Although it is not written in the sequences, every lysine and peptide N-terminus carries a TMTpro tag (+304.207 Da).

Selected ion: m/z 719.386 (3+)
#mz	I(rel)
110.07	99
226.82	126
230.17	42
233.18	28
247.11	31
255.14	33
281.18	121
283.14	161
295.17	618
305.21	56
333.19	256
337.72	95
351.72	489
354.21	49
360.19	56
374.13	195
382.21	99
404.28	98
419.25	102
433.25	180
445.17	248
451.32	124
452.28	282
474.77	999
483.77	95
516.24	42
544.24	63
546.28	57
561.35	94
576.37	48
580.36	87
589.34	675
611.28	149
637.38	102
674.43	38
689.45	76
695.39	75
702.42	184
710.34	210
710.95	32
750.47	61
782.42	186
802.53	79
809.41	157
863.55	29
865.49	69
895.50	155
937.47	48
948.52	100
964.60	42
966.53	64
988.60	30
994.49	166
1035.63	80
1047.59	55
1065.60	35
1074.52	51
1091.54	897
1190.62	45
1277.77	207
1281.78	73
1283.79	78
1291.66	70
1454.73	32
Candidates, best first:
- FHLYTVPGQVVYDASR: very high
Modifications: only the fixed ones
Monoisotopic mass: 2155.1387 Da
Bond coverage: 12 of 15
Source protein: Gliding-motility protein MglA (MglA, Q6MH29)
Taxon: Bdellovibrio bacteriovorus
Interpreted peaks:
b5-H2O 2+ 474.77
y10 1091.54
b2 589.34
b2 2+ 295.17
b3 2+ 351.72
b1 452.28
y3 333.19
y6 710.34
b3 702.42
b4 2+ 433.25
y9 994.49
PGQ internal 283.14
y7 809.41
y5 611.28
b5-H2O 948.52
Imm-H 110.07
VPGQ internal 382.21
b5 2+ 483.77
a2 561.35
y12 1291.66
b4 865.49
b5 966.53
y10 2+ 546.28
cleaved tag 305.21
b6-H2O 1047.59
y10-NH3 1074.52
y8 937.47
y11 1190.62
a3 674.43
b6 1065.60
y13 1454.73
Likely interfering peptide: VATLLGEK/2 at m/z 719.96, with y1 451.32, b3 576.37, y2 580.36, y3 637.38, b4 689.45, y4 750.47, b5 802.53, y5 863.55, y6 964.60, b7 988.60, y7 1035.63

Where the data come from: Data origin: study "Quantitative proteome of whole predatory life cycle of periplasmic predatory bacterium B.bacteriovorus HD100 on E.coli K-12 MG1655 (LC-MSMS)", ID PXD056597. The sample analysed here came from Bdellovibrio bacteriovorus HD100. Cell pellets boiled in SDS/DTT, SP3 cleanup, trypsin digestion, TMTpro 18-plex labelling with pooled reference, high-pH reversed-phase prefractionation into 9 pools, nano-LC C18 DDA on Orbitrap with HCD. Sample conditions: strain: HD100 and K-12 MG1655; material: cell pellet; genotype: wild type; medium: Ca/HEPES buffer. Digestion was done with trypsin. Acquisition was done on Orbitrap Fusion Lumos.